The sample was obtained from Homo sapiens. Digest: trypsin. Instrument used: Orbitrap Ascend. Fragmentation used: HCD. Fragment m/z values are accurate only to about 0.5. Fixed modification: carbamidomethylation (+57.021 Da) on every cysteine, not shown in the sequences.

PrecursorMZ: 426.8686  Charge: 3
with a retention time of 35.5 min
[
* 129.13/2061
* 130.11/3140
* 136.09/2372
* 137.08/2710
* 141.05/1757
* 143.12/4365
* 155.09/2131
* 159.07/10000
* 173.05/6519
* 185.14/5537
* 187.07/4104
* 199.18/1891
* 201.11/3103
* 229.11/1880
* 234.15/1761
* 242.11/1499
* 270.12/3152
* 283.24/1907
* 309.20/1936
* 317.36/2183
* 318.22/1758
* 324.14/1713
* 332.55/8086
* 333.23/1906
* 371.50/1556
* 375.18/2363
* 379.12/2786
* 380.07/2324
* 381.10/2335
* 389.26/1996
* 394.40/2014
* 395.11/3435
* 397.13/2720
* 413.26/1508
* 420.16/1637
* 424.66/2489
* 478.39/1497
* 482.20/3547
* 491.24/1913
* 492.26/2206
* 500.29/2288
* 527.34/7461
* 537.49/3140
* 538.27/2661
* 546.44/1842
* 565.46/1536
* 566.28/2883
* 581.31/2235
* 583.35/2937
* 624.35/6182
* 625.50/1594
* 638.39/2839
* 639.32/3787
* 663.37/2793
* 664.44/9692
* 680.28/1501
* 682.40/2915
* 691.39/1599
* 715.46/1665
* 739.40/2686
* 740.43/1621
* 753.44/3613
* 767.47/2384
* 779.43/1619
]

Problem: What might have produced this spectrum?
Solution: DAEDALHNLDR(+10), probability 0.99

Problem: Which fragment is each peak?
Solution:
185.14  y1
413.26  y3
527.34  y4
664.44  y5
332.55  y5²⁺
389.26  y6²⁺
482.20  y8²⁺
187.07  b2
159.07  a2
424.66  y7²⁺ or b8-H2O²⁺

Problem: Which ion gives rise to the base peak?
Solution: m/z 159.07 is due to a2, that is, the first 2 residues (DA), charge 1+, minus CO.

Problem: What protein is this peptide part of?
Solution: Serine/arginine-rich splicing factor 10 (SRSF10, O75494), residues 63 to 73.